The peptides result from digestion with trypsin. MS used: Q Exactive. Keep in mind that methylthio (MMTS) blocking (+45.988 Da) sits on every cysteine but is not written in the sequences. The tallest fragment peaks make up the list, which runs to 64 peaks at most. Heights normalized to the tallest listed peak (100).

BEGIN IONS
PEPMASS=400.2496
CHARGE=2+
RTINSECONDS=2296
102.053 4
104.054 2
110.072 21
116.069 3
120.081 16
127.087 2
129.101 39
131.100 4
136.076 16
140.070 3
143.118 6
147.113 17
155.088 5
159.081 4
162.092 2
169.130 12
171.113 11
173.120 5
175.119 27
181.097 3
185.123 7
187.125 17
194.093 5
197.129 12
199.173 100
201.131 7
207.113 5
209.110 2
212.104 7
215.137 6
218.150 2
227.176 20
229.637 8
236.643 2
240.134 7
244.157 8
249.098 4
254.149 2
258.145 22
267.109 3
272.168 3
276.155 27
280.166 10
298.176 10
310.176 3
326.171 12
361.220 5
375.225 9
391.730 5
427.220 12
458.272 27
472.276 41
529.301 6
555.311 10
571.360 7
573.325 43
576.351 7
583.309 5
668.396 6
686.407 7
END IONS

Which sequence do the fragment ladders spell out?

Taking the precursor at m/z 400.2496 with its charge of 2+, we get a neutral mass of 798.485 Da.

The y series goes from the C-terminus, and its starting value is water plus a proton (19.018):
y1 147.113: +128.095 = K
y2 276.155: +129.042 = E
y3 375.225: +99.070 = V
y4 472.276: +97.051 = P
y5 573.325: +101.049 = T
y6 686.407: +113.082 = L/I
MH+ minus the last y ion: 113.08 = L/I

The spectrum is assigned to LITPVEK, calculated mass 798.485 Da. Note that the steps do not separate L from I.

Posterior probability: 0.99
Peak identities: 129.101 (y1-H2O); 147.113 (y1); 227.176 (b2); 236.643 (y4++); 258.145 (y2-H2O); 276.155 (y2); 280.166 (TPV-H2O internal); 298.176 (TPV internal); 326.171 (PVE internal); 375.225 (y3); 427.220 (TPVE internal); 472.276 (y4); 555.311 (y5-H2O); 573.325 (y5); 668.396 (y6-H2O); 686.407 (y6)